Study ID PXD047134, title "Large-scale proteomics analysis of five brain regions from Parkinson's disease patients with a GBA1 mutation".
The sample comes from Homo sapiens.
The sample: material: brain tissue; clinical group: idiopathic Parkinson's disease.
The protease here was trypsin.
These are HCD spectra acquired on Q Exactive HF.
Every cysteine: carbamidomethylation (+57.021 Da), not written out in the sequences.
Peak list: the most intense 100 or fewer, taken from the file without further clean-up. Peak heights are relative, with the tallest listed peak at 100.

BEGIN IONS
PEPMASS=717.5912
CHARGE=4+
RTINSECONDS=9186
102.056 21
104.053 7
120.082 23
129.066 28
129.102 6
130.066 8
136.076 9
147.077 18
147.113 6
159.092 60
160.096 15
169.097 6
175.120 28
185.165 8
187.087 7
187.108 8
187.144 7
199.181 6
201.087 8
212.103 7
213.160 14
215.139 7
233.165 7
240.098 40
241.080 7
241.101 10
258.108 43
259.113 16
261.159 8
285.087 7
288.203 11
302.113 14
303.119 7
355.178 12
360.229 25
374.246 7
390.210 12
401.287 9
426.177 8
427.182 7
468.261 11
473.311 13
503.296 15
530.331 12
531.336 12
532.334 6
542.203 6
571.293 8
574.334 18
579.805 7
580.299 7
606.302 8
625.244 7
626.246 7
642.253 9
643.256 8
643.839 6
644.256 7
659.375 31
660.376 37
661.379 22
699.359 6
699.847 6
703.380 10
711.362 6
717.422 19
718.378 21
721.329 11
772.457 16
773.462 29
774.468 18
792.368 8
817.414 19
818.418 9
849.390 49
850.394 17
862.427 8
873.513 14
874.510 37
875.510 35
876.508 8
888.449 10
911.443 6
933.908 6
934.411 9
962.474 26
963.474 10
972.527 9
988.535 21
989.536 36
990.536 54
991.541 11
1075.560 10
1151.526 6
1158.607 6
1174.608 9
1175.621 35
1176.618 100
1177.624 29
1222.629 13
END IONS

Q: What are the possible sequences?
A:
- PAWLWGAEMGANEHGVCIANEAINTR (99%)

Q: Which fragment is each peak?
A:
m/z 102.056: immonium E
m/z 104.053: immonium M
m/z 159.092: immonium W
m/z 160.096: immonium W iso1
m/z 169.097: b2
m/z 175.120: y1
m/z 240.098: internal GAE-18
m/z 241.101: internal GAE-18 iso1
m/z 258.108: internal GAE
m/z 259.113: internal GAE iso1
m/z 355.178: b3
m/z 390.210: y3
m/z 468.261: b4
m/z 503.296: y4
m/z 574.334: y5
m/z 703.380: y6
m/z 711.362: b6
m/z 817.414: y7
m/z 818.418: y7 iso1
m/z 888.449: y8
m/z 911.443: b8
m/z 933.908: b17^2
m/z 934.411: b17^2 iso1

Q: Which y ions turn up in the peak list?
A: y1, y3, y4, y5, y6, y7 and y8.

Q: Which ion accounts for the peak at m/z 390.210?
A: The ion y3 accounts for m/z 390.210: the last 3 residues (NTR), charge 1+.